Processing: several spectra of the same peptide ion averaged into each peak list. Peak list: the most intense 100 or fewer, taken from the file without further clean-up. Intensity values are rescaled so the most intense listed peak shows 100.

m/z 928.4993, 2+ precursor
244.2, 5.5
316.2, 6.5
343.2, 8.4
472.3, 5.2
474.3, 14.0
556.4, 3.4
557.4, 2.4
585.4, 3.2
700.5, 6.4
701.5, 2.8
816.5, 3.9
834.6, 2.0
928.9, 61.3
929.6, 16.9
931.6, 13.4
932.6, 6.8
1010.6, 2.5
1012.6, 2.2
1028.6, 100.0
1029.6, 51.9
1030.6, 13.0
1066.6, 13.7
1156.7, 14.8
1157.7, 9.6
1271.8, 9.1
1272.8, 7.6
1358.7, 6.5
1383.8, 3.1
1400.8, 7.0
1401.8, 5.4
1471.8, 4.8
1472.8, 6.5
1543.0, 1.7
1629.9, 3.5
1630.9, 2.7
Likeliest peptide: LISAAEDKPPFVDLANR, probability 0.99
Formula: C83H134N22O26
Bonds covered: 10 of 16
Residues the ladder does not order: F11-D13, L14-R17
Fragment ions: 343.2 (y3-NH3), 585.4 (b6), 700.5 (b7), 701.5 (b7 M+1), 816.5 (y7-H2O), 834.6 (y7), 931.6 (y8), 932.6 (y8 M+1), 1010.6 (y9-H2O), 1028.6 (y9), 1029.6 (y9 M+1), 1156.7 (y10), 1157.7 (y10 M+1), 1271.8 (y11), 1272.8 (y11 M+1), 1383.8 (b13), 1400.8 (y12), 1401.8 (y12 M+1), 1471.8 (y13), 1543.0 (y14), 1629.9 (y15), 1630.9 (y15 M+1)

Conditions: The sample derives from Zea mays. Ions fragmented via HCD. Fragment masses are of low resolution, good to about 0.5 m/z.